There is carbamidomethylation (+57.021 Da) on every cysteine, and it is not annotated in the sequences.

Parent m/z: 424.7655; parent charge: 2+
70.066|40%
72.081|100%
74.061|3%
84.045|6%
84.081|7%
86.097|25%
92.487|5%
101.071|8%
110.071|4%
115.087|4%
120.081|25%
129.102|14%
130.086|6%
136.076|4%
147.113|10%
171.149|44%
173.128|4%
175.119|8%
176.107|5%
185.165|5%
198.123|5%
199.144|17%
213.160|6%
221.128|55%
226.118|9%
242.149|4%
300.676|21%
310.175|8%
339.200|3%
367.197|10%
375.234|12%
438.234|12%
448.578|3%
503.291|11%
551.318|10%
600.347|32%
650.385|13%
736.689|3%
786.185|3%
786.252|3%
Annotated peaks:
m/z 72.081: V immonium
m/z 84.081: K-NH3 immonium
m/z 86.097: L/I immonium
m/z 129.102: y1-H2O
m/z 130.086: y1-NH3
m/z 136.076: Y immonium
m/z 147.113: y1
m/z 171.149: a2
m/z 185.165: internal VL-CO
m/z 199.144: b2
m/z 213.160: internal VL
m/z 242.149: internal LAG
m/z 310.175: y2
m/z 367.197: y3
m/z 375.234: y7^2+
m/z 438.234: y4
m/z 551.318: y5
m/z 650.385: y6
Ranked matches:
* VVVLAGYK - secure, 99%
Modifications: none
Molecular formula: C41H69N9O10
Calculated monoisotopic mass: 847.5167 Da
Bonds covered: 7 of 7
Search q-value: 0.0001

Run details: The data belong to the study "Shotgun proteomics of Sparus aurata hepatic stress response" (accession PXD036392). Species of origin: Sparus aurata. Digestion: trypsin. The measurements were made on Q Exactive.